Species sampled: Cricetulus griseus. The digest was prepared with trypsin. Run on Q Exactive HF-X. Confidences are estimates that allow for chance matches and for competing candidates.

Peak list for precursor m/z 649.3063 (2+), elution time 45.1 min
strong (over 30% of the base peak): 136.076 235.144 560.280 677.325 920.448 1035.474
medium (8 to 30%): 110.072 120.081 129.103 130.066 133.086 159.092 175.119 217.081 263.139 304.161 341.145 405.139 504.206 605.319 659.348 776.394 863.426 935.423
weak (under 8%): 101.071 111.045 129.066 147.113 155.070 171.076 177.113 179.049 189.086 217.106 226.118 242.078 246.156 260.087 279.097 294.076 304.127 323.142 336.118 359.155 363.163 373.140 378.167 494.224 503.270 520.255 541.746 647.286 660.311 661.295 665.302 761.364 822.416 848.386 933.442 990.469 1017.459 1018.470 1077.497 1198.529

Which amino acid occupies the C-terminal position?
R, that is, arginine.

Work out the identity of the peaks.
175.119 [y1], 304.161 [y2], 677.325 [y5], 776.394 [y6], 863.426 [y7], 920.448 [y8], 1035.474 [y9], 1198.529 [y10], 263.139 [b2], 378.167 [b3], 1017.459 [y9-H2O], 504.206 [b5-H2O], 848.386 [b8-NH3], 235.144 [a2], 242.078 [N(deam)GS-H2O internal], 260.087 [N(deam)GS internal], 279.097 [YN(deam) internal], 336.118 [YN(deam)G internal], 359.155 [N(deam)GSV internal], 120.081 [imm. F], 136.076 [imm. Y], 1018.470 [y9-H2O isotope]

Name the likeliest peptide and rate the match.
VYN(deam)GSVPFEER (99%)

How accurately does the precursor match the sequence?
The theoretical value, m/z 649.3066, yields a relative error of -0.5 ppm.

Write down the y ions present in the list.
y1, y2, y5, y6, y7, y8, y9 and y10.

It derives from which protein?
Alkaline phosphodiesterase I (H671_2g5490, A0A061IFP6), residues 321 to 331 (other genes whose proteins hold it: 1).